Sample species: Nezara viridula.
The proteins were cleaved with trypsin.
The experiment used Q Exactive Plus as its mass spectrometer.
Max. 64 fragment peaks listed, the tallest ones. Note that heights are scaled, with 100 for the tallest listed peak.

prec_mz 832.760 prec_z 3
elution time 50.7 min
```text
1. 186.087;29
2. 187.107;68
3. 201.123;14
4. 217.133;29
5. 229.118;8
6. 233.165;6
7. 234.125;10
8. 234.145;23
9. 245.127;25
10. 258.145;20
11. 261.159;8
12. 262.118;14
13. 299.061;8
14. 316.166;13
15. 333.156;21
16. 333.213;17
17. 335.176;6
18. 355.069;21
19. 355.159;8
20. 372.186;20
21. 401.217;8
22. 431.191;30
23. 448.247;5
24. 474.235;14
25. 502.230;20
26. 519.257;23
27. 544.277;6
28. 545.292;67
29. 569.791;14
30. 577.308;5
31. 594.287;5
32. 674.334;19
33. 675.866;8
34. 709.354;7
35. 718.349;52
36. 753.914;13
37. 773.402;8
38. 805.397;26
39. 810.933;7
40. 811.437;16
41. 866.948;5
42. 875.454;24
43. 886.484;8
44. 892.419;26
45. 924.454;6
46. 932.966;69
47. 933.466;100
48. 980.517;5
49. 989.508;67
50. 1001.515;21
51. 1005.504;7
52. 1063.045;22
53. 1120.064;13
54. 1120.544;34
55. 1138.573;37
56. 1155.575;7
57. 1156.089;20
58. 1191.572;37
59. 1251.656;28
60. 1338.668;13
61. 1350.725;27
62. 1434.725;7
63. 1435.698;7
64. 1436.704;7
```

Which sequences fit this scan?
SVANFIDENGVVIHDLVEPDVSK
Assignment confidence: 99%

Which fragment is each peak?
internal AN 186.087 | b2 187.107 | internal ID-CO 201.123 | internal ID 229.118 | internal FI-CO 233.165 | internal NF-CO 234.125 | y2 234.145 | b3 258.145 | internal FI 261.159 | internal NF 262.118 | internal ANF 333.156 | y3 333.213 | b4-NH3 355.159 | b4 372.186 | b5-NH3 502.230 | b5 519.257 | y5 545.292 | y10^2+ 569.791 | y6 674.334 | y12^2+ 675.866 | y14^2+ 753.914 | y7 773.402 | y15^2+ 810.933 | y16-NH3^2+ 866.948 | y16^2+ 875.454 | y8 886.484 | y17-NH3^2+ 924.454 | y17^2+ 932.966 | y17^2+ iso1 933.466 | y18^2+ 989.508 | y9 1001.515 | y19^2+ 1063.045 | y20^2+ 1120.064 | y10 1138.573 | y21^2+ 1155.575 | y11 1251.656 | y12 1350.725

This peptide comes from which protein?
Signal peptidase complex subunit 2 (NEZAVI_LOCUS6497, A0A9P0H6V2), residues 159 to 181.

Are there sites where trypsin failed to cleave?
The peptide contains none.

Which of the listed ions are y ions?
y2, y3, y5, y6, y7, y8, y9, y10, y11, y12, y14, y15, y16, y17, y18, y19, y20 and y21.